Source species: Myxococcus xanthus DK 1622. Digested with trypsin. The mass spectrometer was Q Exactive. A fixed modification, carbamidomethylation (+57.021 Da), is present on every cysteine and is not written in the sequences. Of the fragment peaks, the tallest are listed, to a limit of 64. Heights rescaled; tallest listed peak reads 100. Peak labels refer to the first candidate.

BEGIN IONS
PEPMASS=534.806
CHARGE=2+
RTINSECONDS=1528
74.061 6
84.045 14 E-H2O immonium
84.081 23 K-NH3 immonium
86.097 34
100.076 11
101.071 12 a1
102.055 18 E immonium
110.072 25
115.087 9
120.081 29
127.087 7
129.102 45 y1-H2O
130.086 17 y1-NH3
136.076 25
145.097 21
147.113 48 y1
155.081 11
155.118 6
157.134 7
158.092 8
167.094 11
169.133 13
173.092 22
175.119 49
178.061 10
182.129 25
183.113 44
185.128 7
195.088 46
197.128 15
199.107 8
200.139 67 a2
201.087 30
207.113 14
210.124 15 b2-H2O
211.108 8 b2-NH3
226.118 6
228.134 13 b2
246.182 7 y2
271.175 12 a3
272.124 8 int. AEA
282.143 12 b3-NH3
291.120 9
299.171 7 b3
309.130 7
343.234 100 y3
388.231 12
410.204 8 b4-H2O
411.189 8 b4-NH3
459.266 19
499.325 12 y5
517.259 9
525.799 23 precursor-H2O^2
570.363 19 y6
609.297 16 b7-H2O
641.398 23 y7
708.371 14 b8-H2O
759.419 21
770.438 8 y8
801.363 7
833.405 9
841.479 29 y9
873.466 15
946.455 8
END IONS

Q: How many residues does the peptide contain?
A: A total of 11 residues.

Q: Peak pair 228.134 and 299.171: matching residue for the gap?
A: The two peaks differ by 71.037; this matches alanine (A), residue mass 71.037.

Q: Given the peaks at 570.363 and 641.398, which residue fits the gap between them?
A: gap=71.035; residue=alanine (A); residue mass=71.037

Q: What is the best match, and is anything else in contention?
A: QVAEAAGVPVK
Posterior probability: 0.99